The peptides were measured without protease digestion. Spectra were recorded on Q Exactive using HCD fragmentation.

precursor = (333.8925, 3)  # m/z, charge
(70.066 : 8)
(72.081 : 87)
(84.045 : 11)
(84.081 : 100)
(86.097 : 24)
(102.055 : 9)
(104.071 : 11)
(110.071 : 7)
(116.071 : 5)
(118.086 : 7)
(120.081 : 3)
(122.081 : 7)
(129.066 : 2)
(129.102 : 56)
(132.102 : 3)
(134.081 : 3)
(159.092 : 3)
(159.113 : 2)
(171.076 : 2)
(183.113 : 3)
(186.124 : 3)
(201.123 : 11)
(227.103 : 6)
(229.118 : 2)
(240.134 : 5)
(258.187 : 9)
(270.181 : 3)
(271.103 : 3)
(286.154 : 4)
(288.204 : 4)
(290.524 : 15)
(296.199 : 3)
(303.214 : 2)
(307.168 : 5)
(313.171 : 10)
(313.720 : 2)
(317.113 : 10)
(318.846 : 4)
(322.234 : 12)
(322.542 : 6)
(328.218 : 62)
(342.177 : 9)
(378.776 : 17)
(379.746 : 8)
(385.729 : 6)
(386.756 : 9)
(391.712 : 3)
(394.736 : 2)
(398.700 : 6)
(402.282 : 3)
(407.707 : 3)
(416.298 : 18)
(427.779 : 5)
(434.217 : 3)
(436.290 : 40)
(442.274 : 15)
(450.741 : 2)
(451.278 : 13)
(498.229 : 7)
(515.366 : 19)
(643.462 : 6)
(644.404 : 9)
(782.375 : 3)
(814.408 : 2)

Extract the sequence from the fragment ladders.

The precursor ion at m/z 333.8925 carries charge 3+, so its neutral mass is 998.656 Da.

y-ion series, C-terminus onward, starting at 19.018 (water plus a proton):
y1 132.102: +113.084 = L/I
y2 288.204: +156.102 = R
y3 416.298: +128.094 = K
y4 515.366: +99.068 = V
y5 643.462: +128.096 = K
Difference between MH+ and the last y ion: 356.20 = a gap that this step does not resolve

These steps get as far as [356.20]KVKRL, leaving the gaps open. Any L could be I.

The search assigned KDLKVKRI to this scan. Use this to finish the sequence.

The gap of 356.20 is KDL, calculated 356.206.
Its calculated mass is 998.660 Da, and the precursor gives 998.656.

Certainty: very strong
Identified fragments:
  132.102 y1
  288.204 y2
  416.298 y3
  515.366 y4
  258.187 y4^2
  643.462 y5
  322.234 y5^2
  378.776 y6^2
  436.290 y7^2
  313.720 y5-17^2
  427.779 y7-17^2
  227.103 b2-17
  328.218 precursor-17^3
  201.123 int. DL-28
  229.118 int. DL
  72.081 immonium V
  84.081 immonium K-17
  86.097 immonium L/I